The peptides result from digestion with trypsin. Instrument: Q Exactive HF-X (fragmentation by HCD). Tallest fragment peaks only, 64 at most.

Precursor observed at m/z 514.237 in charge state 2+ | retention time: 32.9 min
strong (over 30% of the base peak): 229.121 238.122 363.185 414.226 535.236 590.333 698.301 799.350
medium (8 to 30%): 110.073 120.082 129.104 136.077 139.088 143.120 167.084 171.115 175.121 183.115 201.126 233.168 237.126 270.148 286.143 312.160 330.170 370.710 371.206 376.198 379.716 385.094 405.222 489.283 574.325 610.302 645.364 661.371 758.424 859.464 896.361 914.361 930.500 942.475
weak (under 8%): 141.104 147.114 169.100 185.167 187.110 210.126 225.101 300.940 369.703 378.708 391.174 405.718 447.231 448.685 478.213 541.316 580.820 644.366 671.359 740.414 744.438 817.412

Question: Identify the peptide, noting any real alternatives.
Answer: LDTYGDGMR, probability 99%

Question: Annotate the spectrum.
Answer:
136.077	Y immonium
175.121	y1
201.126	a2
229.121	b2
312.160	b3-H2O
330.170	b3
363.185	y3
391.174	y7-H2O++
448.685	y8-H2O++
478.213	y4
535.236	y5
698.301	y6
799.350	y7
896.361	y8-H2O

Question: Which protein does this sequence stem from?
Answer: Glycosyltransferase (KII88_09660, A0AB35G2V7, Leuconostoc gelidum), residues 208 to 216 (other genes whose proteins hold it: 1).

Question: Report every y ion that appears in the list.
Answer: y1, y3, y4, y5, y6 and y7.

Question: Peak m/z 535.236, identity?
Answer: m/z 535.236 is identified as y5, representing the last 5 residues (GDGMR), charge 1+.